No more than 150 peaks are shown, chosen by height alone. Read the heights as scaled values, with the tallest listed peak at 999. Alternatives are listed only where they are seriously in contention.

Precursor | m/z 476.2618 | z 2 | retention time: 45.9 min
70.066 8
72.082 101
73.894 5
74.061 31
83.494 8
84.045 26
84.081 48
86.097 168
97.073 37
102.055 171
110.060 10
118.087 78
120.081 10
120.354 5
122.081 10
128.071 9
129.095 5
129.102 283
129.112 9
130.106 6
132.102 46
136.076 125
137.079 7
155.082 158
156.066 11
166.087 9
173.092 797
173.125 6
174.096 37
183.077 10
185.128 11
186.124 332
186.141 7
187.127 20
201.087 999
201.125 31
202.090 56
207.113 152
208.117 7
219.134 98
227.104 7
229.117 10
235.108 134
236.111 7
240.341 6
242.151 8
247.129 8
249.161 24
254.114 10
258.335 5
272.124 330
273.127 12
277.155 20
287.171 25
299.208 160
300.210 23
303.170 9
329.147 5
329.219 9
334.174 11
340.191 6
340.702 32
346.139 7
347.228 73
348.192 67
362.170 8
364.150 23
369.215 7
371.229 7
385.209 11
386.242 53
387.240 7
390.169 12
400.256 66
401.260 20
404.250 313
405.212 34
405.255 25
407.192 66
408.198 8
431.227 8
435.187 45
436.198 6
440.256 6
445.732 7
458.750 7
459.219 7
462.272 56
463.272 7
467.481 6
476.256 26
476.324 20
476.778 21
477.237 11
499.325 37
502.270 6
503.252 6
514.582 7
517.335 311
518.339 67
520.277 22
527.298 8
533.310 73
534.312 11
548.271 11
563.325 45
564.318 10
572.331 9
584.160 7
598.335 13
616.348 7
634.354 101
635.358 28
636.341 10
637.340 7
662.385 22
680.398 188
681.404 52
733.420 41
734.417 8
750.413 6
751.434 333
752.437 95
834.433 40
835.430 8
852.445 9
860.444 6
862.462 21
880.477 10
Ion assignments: 118.087 y1 +V | 219.134 y2 +T | 347.228 y3 +K | 404.250 y4 +G | 517.335 y5 +L | 680.398 y6 +Y | 340.702 y6(2+) | 751.434 y7 +A | 880.477 y8 +E | 201.087 b2 +AE | 272.124 b3 +A | 435.187 b4 +Y | 548.271 b5 +L | 834.433 b8 +GKT | 201.125 y2-18 | 329.219 y3-18 | 386.242 y4-18 | 499.325 y5-18 | 662.385 y6-18 | 733.420 y7-18 | 862.462 y8-18 | 183.077 b2-18 | 254.114 b3-18 | 173.092 a2 | 407.192 a4 | 520.277 a5 | 186.124 internal GK | 207.113 internal AY-28 | 235.108 internal AY | 249.161 internal YL-28 | 277.155 internal YL | 287.171 internal GKT | 299.208 internal LGK | 334.174 internal YLG | 346.139 internal EAY-18 | 348.192 internal AYL | 364.150 internal EAY | 400.256 internal LGKT | 405.212 internal AYLG | 462.272 internal YLGK | 477.237 internal EAYL | 72.082 V immonium | 74.061 T immonium | 84.045 E-18 immonium | 84.081 K-17 immonium | 86.097 L/I immonium | 102.055 E immonium | 136.076 Y immonium | 137.079 Y immonium+i | 174.096 a2+i | 187.127 internal GK+i | 202.090 b2+i | 208.117 internal AY-28+i | 236.111 internal AY+i | 273.127 b3+i | 300.210 internal LGK+i | 401.260 internal LGKT+i | 405.255 y4+i | 408.198 a4+i | 463.272 internal YLGK+i | 518.339 y5+i | 681.404 y6+i | 734.417 y7-18+i | 752.437 y7+i | 835.430 b8+i
Top candidate: AEAYLGKTV
Estimated probability: 99%
Modified residues: none | Monoisotopic mass: 950.5073 Da | Bonds covered: 8 of 8 | Source protein: Heat shock cognate 71 kDa protein (HSPA8, P11142) | Taxon: Homo sapiens | Precursor neutral mass: 950.509 Da

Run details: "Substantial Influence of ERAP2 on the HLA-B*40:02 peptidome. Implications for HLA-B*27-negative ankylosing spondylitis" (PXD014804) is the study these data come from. Sample organism: Homo sapiens. The sample: strain: HMy2.C1R transfected with HLA-B*40:02; material: B lymphoblastoid cells; extract: HLA class I-bound peptides (W6/32 immunoaffinity, acid elution). No enzymatic digestion preceded the measurement of these peptides. For these measurements the instrument was Q Exactive and fragmentation was done by HCD.